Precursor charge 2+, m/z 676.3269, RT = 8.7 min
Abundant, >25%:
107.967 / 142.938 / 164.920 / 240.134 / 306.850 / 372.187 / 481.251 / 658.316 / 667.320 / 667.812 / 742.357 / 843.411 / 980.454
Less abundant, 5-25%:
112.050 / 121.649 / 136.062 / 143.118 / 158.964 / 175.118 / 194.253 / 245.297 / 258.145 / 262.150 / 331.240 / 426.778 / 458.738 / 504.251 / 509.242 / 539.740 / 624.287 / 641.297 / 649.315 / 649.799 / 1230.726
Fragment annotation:
mz,ion
175.118,y1+
262.150,y2+
504.251,y4+
742.357,y6+
843.411,y7+
980.454,y8+
258.145,b2+
372.187,b3+
509.242,b4+
624.287,y5-NH3+
240.134,b2-H2O+
481.251,a4+
667.320,prec-H2O++
667.812,prec-NH3++
Best hit: [+42.0106]-SKNHTTHNQSR - 99%
Precursor error: +0.3 ppm
Explained intensity: 55%
Backbone bonds with an ion: 7 of 10
Protein match: Large ribosomal subunit protein eL29 (RPL29, P47914)
Organism: Homo sapiens
Observed mass: 1350.639 Da

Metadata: The sample is from Homo sapiens. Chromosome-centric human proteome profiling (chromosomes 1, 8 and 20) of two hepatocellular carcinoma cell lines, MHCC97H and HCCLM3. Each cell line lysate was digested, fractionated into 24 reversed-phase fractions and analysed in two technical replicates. Conditions of this sample: run type: fraction series; strain: MHCC97H; material: cells; health: hepatocellular carcinoma; method: Q Exactive, data-dependent LC-MS/MS. MS2 fragmentation method: HCD.